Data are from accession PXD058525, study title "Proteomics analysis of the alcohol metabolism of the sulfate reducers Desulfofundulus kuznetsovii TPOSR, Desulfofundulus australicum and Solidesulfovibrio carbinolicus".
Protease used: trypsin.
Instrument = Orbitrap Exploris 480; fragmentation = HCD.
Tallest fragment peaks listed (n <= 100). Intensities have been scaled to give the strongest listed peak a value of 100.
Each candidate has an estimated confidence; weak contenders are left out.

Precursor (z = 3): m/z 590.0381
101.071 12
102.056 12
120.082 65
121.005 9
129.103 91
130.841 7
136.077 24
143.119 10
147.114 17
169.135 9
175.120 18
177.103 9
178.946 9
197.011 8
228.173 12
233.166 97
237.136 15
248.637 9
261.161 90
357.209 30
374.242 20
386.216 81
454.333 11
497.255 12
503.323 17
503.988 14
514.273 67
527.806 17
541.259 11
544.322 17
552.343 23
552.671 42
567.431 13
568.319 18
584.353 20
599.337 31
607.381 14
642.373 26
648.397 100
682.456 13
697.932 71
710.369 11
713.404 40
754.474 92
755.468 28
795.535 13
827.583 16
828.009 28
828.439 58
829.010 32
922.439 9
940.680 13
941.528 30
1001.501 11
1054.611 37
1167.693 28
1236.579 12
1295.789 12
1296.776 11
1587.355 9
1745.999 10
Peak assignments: 175.12 y1, 386.22 y3, 514.27 y4, 642.37 y5, 713.40 y6, 357.21 y6^2, 828.44 y7, 941.53 y8, 1054.61 y9, 527.81 y9^2, 1167.69 y10, 584.35 y10^2, 1295.79 y11, 648.40 y11^2, 697.93 y12^2, 754.47 y13^2, 828.01 y14^2, 552.34 y14^3, 261.16 b2, 374.24 b3, 827.58 b7, 497.26 y4-NH3, 233.17 a2, 228.17 internal VK, 101.07 imm. Q, 120.08 imm. F
Assignment: IFIVKLLLDAKQPNR
Reliability: almost certain, 99%
Chemical formula: C83H142N22O20
Precursor mass error: +8.7 ppm
Share of listed intensity explained: 65%
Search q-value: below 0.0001
Protein: Adenylyl-sulfate reductase subunit alpha (aprA, A0A4P6HRV0)
Position in protein: 191-205